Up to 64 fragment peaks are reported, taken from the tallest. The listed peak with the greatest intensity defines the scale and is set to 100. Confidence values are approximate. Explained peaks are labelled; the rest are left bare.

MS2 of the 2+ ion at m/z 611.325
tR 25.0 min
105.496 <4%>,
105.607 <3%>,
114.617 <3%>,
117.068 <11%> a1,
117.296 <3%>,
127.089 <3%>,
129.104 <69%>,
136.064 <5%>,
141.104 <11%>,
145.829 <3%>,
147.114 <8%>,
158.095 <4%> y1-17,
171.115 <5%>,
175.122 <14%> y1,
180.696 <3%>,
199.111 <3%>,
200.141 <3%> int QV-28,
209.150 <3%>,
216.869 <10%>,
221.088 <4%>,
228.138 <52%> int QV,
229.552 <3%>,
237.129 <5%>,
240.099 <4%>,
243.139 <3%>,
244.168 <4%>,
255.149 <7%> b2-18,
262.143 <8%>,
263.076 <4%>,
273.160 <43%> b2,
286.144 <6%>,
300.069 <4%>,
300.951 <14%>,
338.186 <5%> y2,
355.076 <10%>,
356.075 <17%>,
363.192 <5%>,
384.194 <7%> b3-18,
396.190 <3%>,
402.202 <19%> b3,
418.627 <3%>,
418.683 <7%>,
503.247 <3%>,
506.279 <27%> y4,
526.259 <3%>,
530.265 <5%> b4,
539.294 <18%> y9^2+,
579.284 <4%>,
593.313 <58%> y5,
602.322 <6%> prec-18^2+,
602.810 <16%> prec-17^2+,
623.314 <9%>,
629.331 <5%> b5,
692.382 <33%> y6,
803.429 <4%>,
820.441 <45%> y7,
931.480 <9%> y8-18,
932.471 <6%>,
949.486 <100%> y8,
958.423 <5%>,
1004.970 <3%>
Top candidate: [+57.0215]-SKEQVSPAYR (prob. 0.80)

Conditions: The protein sample was treated with trypsin for digestion. Instrument and fragmentation method: Q Exactive HF-X, HCD.